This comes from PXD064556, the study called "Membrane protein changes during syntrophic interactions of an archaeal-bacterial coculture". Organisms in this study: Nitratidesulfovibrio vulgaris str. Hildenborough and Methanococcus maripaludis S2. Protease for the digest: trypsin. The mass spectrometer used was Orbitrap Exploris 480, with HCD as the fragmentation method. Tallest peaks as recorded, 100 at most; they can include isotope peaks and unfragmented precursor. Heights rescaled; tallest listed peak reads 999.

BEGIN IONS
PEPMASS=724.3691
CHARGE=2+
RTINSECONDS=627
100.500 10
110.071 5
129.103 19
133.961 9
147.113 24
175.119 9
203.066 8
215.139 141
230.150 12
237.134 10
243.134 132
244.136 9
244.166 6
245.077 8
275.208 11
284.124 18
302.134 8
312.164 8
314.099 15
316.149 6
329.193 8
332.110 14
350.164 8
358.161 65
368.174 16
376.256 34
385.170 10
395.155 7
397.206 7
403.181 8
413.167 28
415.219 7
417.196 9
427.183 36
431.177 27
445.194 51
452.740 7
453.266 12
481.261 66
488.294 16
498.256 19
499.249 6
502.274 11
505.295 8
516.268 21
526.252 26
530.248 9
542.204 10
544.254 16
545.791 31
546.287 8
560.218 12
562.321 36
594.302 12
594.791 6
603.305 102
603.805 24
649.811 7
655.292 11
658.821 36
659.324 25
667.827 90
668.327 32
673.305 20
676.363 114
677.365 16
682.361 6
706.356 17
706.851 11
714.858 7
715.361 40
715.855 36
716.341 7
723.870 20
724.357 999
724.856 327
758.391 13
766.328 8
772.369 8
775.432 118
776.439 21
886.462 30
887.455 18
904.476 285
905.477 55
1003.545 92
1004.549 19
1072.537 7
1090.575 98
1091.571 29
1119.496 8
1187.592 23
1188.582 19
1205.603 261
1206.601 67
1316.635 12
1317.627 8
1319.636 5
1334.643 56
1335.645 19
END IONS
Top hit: IEDSVEVNGETKK (99%)
Elemental formula: C60H102N16O25
Neutral mass: 1446.724 Da
Order not fixed by the main ion series: none
Peak labels: 129.103 (y1-H2O), 147.113 (y1), 203.066 (int. DS), 215.139 (a2), 230.150 (int. TK), 243.134 (b2), 244.136 (b2 M+1), 245.077 (int. ED), 275.208 (y2), 284.124 (int. DSV-H2O), 302.134 (int. DSV), 314.099 (int. EDS-H2O), 316.149 (int. SVE), 332.110 (int. EDS), 358.161 (b3), 376.256 (y3), 415.219 (int. SVEV), 417.196 (a4), 427.183 (b4-H2O), 431.177 (int. EDSV), 445.194 (b4), 452.740 (y8^2), 502.274 (y9^2), 505.295 (y4), 526.252 (b5-H2O), 545.791 (y10^2), 546.287 (y10^2 M+1), 562.321 (y5), 594.302 (y11-H2O^2), 594.791 (y11-NH3^2), 603.305 (y11^2), 603.805 (y11^2 M+1), 655.292 (b6-H2O), 658.821 (y12-H2O^2), 659.324 (y12-H2O^2 M+1), 667.827 (y12^2), 668.327 (y12^2 M+1), 673.305 (b6), 676.363 (y6), 677.365 (y6 M+1), 715.361 (precursor-H2O^2), 772.369 (b7), 775.432 (y7), 776.439 (y7 M+1), 886.462 (y8-H2O), 904.476 (y8), 905.477 (y8 M+1), 1003.545 (y9), 1004.549 (y9 M+1), 1090.575 (y10), 1091.571 (y10 M+1), 1187.592 (y11-H2O), 1205.603 (y11), 1206.601 (y11 M+1), 1316.635 (y12-H2O), 1317.627 (y12-H2O M+1), 1334.643 (y12), 1335.645 (y12 M+1)